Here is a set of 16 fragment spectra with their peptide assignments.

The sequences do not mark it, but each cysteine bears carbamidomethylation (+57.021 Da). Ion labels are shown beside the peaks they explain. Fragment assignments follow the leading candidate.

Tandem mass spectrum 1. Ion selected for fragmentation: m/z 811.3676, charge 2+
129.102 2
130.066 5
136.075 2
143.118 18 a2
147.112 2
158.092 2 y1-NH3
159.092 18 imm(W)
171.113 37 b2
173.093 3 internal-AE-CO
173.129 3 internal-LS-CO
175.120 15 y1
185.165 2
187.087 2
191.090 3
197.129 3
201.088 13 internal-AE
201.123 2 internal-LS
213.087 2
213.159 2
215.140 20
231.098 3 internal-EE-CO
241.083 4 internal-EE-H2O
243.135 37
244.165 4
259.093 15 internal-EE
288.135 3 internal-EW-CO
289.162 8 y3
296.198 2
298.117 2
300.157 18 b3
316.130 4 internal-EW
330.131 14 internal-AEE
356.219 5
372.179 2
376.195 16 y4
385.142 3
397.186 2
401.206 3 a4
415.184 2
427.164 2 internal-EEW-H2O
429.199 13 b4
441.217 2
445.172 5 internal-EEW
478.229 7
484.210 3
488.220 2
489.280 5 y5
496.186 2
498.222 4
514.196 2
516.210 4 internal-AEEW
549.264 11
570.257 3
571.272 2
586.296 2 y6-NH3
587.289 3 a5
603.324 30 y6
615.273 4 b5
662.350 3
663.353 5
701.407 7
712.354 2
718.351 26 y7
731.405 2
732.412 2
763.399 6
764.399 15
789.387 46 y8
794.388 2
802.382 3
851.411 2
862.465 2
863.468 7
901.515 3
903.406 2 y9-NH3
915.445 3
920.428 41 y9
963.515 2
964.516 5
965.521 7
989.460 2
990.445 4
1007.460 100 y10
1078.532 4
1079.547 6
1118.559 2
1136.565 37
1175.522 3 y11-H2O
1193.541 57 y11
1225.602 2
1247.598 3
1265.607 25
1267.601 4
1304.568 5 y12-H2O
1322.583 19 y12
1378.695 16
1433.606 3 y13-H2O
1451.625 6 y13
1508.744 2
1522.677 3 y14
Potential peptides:
1) VAEEWSMADNLSGGR | high, 99%
Stretches of unproven order: none

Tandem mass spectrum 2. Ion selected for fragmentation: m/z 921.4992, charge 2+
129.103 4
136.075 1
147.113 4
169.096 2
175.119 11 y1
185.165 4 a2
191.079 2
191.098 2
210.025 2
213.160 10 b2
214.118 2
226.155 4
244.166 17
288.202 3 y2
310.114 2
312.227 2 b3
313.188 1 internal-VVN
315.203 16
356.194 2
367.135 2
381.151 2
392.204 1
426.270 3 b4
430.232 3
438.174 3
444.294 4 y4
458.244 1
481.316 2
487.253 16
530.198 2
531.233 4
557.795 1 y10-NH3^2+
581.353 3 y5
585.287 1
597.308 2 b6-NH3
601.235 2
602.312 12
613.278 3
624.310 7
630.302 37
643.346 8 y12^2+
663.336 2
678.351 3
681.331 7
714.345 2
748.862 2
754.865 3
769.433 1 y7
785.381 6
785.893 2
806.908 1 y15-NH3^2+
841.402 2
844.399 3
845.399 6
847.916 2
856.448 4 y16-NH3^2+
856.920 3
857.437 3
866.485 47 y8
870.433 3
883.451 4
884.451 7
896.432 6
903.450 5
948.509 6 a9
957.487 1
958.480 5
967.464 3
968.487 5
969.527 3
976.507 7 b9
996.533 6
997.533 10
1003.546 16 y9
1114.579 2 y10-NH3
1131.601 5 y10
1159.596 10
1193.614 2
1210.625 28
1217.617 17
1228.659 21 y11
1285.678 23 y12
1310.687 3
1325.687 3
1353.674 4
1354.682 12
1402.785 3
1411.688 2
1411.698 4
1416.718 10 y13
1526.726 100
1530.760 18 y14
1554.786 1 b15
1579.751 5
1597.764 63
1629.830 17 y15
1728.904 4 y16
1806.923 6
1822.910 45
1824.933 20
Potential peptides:
1) IVVNMGPQHPSTHGVLR | fairly high, 90%
Stretches of unproven order: S11-T12, G14-V15

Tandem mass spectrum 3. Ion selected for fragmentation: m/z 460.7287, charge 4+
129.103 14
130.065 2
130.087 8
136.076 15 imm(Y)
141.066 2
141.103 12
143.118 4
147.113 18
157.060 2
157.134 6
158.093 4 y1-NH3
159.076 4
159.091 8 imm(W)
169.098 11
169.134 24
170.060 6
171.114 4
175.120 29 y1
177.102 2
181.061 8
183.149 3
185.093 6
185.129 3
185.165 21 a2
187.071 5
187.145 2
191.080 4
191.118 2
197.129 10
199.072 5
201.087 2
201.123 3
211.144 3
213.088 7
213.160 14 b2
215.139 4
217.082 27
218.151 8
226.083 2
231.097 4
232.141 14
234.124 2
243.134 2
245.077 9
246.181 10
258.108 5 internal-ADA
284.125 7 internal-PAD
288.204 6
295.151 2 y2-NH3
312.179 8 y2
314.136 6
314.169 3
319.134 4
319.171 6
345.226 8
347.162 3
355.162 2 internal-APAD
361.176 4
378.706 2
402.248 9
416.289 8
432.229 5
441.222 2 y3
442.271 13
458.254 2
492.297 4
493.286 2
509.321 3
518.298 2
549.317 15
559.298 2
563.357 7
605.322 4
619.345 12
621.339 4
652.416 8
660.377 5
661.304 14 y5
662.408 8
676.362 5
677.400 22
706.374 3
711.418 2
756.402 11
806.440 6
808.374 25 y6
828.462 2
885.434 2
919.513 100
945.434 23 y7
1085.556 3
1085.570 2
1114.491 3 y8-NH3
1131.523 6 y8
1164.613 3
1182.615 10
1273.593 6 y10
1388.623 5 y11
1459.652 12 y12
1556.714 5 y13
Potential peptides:
1) VLAPADAAWHFGYEHR | high, 99%
Stretches of unproven order: V1-L2, G12-Y13

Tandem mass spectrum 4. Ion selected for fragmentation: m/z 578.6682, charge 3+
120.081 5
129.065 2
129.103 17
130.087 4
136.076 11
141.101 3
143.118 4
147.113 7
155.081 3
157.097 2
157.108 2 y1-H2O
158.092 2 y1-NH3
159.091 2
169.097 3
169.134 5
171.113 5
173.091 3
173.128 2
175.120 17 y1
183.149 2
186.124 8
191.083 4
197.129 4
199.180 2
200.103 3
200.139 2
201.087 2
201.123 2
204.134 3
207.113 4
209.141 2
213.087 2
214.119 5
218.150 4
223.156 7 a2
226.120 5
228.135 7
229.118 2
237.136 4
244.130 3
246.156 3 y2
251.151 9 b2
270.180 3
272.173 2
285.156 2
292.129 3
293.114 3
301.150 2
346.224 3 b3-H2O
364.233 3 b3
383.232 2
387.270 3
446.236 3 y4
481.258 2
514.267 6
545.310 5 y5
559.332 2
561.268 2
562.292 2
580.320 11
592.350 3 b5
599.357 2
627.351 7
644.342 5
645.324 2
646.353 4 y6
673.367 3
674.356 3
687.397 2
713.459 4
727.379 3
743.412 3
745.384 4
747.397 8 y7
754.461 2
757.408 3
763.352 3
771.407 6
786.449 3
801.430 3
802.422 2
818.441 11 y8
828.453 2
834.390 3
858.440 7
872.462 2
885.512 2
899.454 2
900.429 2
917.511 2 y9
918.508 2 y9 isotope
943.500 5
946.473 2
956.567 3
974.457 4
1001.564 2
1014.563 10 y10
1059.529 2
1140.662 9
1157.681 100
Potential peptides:
1) HLLLDKPVATTVAEAR | high, 99%
Stretches of unproven order: H1-L2, L4-D5, A13-E14

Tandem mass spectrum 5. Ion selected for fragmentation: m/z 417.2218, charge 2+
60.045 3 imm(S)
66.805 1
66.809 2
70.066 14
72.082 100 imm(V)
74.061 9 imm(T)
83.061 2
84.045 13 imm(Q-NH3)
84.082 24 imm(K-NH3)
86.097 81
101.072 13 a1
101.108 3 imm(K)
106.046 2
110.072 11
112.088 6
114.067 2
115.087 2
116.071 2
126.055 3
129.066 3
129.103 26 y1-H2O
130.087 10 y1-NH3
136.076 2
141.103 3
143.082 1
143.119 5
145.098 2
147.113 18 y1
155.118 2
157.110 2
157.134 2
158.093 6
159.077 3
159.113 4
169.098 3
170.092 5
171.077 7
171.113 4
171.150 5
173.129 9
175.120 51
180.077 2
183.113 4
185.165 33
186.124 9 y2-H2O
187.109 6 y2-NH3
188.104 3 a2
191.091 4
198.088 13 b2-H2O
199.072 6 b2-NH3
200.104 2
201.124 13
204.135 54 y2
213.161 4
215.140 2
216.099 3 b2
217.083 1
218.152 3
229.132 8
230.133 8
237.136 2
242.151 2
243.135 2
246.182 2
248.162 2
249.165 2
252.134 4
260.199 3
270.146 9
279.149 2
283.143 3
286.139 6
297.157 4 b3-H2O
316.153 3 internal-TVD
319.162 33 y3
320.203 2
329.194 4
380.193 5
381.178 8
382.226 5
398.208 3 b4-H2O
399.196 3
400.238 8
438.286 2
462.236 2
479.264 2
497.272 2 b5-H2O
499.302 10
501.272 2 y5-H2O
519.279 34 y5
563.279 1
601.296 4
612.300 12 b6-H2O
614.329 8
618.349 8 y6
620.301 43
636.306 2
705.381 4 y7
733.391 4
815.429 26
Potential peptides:
1) QSVTVDGK | high, 99%
Stretches of unproven order: T4-V5

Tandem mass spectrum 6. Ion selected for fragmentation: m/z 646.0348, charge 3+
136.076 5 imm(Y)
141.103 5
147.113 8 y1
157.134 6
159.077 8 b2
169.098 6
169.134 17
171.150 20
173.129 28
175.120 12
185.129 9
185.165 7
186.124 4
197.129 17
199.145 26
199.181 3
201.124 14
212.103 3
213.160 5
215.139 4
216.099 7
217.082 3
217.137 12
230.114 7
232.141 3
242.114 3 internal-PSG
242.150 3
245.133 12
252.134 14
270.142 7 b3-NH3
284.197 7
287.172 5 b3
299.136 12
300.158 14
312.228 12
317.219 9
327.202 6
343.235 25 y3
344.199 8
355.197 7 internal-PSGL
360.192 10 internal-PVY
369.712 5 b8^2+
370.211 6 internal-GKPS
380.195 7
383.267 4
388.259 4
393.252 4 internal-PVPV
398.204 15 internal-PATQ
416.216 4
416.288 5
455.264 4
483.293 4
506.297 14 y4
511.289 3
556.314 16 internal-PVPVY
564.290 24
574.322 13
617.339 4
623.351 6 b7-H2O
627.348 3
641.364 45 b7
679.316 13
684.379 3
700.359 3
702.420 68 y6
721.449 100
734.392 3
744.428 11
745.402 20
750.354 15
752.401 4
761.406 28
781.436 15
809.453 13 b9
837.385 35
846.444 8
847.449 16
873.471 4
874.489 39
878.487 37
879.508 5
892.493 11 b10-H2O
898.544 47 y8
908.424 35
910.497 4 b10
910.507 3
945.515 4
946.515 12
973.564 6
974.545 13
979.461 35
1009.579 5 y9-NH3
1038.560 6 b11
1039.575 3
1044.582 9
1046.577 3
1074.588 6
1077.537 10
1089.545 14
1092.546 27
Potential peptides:
1) TGKPSGLPATQPVPVYPVK | high, 99%
Stretches of unproven order: T1-G2, P4-L7, P12-V13, P14-V15, P17-V18

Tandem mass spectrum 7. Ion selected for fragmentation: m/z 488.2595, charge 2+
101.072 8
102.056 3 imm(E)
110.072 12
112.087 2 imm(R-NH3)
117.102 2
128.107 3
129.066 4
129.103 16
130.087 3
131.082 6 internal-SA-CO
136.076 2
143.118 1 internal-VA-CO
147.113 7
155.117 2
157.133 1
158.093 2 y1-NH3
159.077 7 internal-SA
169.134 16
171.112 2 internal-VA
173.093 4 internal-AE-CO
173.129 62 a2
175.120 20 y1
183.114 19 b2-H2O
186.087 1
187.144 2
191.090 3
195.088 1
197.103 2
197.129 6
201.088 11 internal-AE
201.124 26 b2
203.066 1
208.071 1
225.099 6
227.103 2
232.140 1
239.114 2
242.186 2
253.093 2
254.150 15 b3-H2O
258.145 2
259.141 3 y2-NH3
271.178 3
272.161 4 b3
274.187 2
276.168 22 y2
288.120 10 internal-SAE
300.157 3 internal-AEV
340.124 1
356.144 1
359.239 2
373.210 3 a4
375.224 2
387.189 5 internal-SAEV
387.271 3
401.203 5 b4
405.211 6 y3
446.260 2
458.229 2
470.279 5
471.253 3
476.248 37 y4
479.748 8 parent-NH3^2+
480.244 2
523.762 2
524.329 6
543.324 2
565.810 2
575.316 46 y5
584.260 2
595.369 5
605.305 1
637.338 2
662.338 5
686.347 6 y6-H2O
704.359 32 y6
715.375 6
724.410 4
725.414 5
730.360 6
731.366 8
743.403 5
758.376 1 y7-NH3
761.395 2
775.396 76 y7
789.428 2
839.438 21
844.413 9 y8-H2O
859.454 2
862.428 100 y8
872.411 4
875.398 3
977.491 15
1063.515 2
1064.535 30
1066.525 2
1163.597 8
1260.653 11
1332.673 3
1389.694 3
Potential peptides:
1) ISAEVAETR | high, 99%
Stretches of unproven order: none

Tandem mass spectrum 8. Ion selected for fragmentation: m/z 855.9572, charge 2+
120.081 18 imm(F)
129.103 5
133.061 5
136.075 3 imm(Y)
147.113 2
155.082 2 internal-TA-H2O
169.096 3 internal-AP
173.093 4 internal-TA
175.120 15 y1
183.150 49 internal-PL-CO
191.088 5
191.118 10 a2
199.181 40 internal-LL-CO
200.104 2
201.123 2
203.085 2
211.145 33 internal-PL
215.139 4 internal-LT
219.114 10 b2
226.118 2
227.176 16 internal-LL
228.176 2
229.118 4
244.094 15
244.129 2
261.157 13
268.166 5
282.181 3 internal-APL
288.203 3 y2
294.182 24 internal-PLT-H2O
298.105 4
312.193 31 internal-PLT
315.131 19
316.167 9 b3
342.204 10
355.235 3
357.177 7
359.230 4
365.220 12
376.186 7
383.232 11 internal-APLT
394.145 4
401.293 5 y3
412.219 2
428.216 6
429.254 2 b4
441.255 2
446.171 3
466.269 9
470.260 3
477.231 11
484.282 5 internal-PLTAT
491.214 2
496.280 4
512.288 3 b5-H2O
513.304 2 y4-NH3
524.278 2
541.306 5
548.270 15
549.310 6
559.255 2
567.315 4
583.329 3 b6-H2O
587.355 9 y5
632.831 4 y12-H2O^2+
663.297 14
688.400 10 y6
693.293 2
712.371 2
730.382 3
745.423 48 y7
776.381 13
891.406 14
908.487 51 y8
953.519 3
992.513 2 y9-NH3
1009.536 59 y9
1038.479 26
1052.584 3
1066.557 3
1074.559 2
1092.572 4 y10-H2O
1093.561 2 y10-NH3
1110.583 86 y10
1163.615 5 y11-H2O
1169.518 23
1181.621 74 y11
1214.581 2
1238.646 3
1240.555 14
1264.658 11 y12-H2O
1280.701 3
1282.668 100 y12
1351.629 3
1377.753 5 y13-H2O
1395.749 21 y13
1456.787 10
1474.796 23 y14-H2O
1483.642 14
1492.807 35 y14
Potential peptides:
1) FAPLTATTYGTGELLR | high, 99%
Stretches of unproven order: F1-A2, G12-E13

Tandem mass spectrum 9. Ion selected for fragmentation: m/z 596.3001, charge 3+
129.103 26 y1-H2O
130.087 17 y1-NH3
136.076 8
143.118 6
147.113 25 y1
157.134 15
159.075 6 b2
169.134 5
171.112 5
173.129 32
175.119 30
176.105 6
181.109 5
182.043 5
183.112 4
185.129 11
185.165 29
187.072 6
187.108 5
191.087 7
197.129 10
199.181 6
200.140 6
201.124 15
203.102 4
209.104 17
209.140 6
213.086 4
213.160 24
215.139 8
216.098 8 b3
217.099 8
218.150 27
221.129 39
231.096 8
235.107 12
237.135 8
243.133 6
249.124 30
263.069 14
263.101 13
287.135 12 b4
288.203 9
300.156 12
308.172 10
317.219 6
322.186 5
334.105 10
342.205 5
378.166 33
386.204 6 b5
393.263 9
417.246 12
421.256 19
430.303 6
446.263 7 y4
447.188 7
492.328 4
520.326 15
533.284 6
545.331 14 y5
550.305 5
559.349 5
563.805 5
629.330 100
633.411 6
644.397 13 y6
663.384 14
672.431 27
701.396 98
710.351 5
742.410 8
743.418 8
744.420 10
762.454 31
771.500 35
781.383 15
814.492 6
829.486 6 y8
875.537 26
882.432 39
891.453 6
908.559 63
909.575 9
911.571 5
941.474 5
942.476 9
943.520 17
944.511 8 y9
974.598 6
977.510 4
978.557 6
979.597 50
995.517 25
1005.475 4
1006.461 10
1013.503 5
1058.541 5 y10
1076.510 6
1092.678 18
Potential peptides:
1) TGGAVEDVNDGQVVDAIK | fairly high, 85%
2) something else | very low, 15%
Stretches of unproven order: T1-G2, E6-V8, G11-Q12, D15-I17

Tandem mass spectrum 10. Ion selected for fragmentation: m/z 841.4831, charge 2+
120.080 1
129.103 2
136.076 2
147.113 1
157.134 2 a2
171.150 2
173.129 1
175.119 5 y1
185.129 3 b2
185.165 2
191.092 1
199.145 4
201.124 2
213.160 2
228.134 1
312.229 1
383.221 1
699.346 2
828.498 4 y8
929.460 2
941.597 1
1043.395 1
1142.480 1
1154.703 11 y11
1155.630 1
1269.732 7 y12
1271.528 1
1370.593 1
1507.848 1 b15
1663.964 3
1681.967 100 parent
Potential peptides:
1) ALLDDGRIPVISSVAR | fairly high, 90%
Stretches of unproven order: A1-L2, L3-D4, G6-I8, P9-A15

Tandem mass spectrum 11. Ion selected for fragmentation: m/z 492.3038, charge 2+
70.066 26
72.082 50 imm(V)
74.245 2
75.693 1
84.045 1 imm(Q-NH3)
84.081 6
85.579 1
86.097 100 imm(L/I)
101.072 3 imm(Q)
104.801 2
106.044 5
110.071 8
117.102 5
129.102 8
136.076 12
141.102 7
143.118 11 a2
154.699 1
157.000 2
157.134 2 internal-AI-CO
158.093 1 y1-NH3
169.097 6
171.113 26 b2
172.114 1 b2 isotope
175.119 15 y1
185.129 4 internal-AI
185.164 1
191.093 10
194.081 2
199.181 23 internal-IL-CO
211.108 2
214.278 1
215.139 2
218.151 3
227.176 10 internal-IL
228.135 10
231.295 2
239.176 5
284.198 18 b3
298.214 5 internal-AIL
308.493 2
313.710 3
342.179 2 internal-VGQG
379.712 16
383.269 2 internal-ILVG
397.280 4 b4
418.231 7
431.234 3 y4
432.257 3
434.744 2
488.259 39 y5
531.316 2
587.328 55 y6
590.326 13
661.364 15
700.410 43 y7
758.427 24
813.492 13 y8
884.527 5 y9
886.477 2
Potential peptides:
1) VAILVGQGAR | high, 99%
Stretches of unproven order: Q7-A9

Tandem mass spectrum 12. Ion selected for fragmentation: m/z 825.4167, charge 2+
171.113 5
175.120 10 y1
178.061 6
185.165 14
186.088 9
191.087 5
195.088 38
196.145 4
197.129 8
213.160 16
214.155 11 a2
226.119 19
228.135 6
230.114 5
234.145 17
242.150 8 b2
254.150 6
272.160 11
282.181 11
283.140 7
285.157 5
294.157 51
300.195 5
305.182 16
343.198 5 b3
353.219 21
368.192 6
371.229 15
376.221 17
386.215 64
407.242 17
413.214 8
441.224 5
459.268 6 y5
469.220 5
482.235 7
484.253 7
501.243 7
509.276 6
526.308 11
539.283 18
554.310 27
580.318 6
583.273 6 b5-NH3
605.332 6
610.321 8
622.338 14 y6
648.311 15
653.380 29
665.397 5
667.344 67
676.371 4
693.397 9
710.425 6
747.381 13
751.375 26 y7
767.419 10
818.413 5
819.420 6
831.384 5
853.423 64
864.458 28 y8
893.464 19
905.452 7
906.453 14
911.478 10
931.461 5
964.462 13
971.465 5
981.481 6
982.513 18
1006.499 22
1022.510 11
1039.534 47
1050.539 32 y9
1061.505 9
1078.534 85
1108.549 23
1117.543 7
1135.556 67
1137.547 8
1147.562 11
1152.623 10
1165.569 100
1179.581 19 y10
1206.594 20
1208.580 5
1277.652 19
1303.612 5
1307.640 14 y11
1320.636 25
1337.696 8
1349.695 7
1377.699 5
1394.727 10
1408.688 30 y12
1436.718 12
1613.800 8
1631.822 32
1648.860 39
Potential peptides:
1) QLTQEWIEYGGVAR | fairly high, 90%
Stretches of unproven order: Q1-L2, G10-A13

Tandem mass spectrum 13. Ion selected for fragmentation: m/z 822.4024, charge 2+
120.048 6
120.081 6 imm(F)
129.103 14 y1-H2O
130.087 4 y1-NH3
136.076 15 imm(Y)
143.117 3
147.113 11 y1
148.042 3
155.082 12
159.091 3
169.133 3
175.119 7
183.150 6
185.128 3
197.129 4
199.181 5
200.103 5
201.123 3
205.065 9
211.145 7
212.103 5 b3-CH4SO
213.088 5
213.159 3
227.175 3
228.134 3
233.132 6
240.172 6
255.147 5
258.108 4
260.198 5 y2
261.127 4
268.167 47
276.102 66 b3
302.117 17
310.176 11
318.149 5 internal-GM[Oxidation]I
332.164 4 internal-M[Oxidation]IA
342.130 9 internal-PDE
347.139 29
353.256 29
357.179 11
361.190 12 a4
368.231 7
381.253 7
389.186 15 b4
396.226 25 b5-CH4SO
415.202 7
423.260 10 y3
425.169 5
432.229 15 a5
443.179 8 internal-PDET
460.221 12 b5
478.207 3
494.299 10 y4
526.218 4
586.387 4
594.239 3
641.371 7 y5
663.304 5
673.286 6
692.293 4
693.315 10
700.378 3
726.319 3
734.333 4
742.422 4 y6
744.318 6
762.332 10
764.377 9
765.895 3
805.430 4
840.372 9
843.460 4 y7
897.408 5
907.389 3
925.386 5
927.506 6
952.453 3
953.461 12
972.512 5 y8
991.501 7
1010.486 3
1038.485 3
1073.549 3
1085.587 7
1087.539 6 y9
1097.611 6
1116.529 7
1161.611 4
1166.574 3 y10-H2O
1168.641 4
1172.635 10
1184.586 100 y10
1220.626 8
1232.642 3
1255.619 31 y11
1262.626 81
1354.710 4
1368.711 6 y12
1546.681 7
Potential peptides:
1) AGM[Oxidation]IAPDETTFAYLK | high, 99%
Stretches of unproven order: A1-M3

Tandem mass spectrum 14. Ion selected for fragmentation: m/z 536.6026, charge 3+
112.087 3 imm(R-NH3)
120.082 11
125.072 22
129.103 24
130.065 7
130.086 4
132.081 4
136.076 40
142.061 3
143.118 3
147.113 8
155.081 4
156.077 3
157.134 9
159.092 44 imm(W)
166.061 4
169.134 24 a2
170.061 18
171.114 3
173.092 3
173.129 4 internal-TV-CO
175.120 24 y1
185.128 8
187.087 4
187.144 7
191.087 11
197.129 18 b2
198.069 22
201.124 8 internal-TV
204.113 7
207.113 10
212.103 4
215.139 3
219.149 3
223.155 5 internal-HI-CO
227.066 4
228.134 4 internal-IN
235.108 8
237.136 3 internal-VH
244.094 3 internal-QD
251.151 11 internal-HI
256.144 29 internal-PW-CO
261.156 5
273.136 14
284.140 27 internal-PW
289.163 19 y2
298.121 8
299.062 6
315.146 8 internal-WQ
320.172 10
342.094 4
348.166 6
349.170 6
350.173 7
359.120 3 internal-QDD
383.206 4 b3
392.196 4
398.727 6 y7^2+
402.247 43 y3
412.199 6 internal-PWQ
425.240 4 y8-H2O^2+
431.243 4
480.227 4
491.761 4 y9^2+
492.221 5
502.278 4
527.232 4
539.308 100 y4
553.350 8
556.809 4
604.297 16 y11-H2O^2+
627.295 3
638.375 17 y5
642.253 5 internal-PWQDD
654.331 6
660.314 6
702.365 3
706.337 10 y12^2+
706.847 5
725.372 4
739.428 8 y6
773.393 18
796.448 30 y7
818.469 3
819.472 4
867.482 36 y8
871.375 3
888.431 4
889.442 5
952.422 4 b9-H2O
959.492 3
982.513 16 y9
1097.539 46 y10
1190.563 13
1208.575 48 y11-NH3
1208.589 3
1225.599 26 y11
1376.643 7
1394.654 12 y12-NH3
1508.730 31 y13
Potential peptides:
1) VPWQDDAGTVHINR | high, 99%
Stretches of unproven order: none

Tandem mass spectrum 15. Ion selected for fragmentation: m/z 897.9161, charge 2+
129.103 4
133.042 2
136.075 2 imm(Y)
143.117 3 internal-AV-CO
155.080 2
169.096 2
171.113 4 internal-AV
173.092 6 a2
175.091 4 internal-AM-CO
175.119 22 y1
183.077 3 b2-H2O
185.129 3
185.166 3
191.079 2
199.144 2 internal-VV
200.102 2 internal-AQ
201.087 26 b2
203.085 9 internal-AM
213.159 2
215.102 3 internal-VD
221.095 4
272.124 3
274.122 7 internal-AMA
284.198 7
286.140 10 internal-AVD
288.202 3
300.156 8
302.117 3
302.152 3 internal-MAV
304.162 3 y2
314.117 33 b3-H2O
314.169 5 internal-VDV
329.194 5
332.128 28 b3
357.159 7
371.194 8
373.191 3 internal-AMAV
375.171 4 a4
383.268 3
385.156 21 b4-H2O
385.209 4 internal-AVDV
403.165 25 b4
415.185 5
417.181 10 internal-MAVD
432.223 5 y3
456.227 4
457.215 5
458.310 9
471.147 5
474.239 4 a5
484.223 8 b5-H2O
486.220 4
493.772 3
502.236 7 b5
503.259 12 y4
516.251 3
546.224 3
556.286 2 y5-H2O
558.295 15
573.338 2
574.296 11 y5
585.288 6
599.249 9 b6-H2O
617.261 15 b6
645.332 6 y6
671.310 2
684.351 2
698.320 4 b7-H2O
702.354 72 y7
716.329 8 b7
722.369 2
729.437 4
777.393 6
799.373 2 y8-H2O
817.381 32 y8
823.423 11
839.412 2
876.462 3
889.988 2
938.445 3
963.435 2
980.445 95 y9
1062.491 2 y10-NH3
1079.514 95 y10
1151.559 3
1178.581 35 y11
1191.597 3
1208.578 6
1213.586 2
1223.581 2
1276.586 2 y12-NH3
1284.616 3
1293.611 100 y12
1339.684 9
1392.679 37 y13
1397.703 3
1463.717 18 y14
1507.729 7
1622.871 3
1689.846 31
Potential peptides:
1) EAMAVDVVYDGAAAQER | high, 99%
Stretches of unproven order: E1-A2

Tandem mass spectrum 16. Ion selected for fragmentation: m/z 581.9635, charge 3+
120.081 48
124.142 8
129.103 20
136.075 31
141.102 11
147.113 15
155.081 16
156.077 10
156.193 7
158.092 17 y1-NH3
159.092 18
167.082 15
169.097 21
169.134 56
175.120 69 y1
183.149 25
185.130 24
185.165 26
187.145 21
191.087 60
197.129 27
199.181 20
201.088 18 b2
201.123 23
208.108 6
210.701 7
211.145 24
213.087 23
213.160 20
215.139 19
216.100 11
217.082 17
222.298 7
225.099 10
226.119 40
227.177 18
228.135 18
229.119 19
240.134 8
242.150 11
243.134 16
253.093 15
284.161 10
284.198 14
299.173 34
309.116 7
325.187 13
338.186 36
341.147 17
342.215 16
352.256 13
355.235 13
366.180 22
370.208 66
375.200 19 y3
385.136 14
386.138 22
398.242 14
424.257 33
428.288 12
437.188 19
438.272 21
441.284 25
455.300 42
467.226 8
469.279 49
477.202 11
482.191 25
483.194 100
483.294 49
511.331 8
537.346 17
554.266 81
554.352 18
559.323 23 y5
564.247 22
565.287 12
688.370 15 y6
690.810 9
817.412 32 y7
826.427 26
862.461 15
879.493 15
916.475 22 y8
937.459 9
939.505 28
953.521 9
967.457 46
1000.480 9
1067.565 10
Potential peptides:
1) EAEAVGSAIVEELAAER | fairly high, 90%
Stretches of unproven order: E1-A2, E3-I9, L13-A14, A15-E16

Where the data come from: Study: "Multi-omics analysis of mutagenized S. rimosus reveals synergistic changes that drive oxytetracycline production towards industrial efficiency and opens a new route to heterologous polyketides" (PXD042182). The sample is from Streptomyces rimosus subsp. rimosus. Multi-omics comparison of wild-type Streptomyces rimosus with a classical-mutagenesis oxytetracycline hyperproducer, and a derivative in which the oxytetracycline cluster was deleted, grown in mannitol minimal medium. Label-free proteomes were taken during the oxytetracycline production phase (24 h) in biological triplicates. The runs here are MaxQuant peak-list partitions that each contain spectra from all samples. Glass-bead lysis in ammonium bicarbonate, trifluoroethanol, DTT/iodoacetamide, trypsin digestion, SepPak cleanup; nanoLC C18 67 min gradient on Q Exactive Plus, data-dependent top 10 HCD; MaxQuant label-free quantification. The proteins underwent trypsin digestion. Note that fragments of known charge are reported as if singly charged.